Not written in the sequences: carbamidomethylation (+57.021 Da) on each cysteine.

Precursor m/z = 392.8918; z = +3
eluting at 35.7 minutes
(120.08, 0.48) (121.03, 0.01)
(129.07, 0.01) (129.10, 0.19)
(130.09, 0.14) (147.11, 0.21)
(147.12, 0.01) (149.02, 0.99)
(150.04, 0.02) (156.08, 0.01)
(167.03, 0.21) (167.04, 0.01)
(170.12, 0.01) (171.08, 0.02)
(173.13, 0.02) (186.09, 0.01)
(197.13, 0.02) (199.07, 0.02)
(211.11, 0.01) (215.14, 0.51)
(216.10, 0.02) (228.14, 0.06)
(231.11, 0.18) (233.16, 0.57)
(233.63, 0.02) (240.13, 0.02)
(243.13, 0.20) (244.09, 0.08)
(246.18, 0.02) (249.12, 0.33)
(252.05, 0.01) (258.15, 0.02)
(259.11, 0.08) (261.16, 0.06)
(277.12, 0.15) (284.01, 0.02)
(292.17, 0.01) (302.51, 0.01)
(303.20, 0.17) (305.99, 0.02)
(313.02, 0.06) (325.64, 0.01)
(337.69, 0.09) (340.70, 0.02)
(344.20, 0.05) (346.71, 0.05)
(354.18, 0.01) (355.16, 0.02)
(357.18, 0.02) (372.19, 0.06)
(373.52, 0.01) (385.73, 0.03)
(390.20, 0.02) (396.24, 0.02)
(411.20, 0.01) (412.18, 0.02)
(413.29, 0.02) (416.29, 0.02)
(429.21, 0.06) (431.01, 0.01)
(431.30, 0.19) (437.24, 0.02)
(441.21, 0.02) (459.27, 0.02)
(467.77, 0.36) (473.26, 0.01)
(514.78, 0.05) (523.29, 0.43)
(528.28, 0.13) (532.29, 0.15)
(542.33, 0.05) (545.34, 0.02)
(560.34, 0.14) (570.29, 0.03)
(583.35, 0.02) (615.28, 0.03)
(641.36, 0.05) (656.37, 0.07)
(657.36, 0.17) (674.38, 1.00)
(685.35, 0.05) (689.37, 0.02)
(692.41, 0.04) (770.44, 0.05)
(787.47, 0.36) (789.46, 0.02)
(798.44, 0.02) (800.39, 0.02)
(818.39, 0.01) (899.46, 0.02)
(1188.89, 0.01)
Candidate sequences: {"IEFINEKGVK": "99%"}
PTMs: none
Theoretical neutral mass: 1175.6550 Da
Mass error: -1.2 ppm
Matched intensity: 72%
Protein: AMMECR1-like protein (AMMECR1L, Q6DCA0)
Position in protein: 219-228
Taxon: Homo sapiens
Stretches of unproven order: none
Labelled peaks: {"120.08": "imm F", "129.10": "y1-H2O", "130.09": "y1-NH3", "147.11": "y1", "215.14": "a2", "216.10": "int. NE-CO", "228.14": "int. IN", "233.16": "int. FI-CO", "240.13": "int. EK-H2O", "243.13": "b2", "244.09": "int. NE", "246.18": "y2", "249.12": "int. EF-CO", "258.15": "int. EK", "259.11": "int. EF-H2O", "261.16": "int. FI", "277.12": "int. EF", "303.20": "y3", "337.69": "y6^2+", "357.18": "int. INE", "372.19": "b3-H2O", "385.73": "y7-NH3^2+", "390.20": "b3", "413.29": "y4-H2O", "429.21": "int. NEKG", "431.30": "y4", "467.77": "y8^2+", "523.29": "y9-H2O^2+", "532.29": "y9^2+", "542.33": "y5-H2O", "560.34": "y5", "656.37": "y6-H2O", "657.36": "y6-NH3", "674.38": "y6", "770.44": "y7-NH3", "787.47": "y7"}

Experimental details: Taxonomy: Homo sapiens. Protein cleavage by trypsin. The spectra were recorded with HCD fragmentation.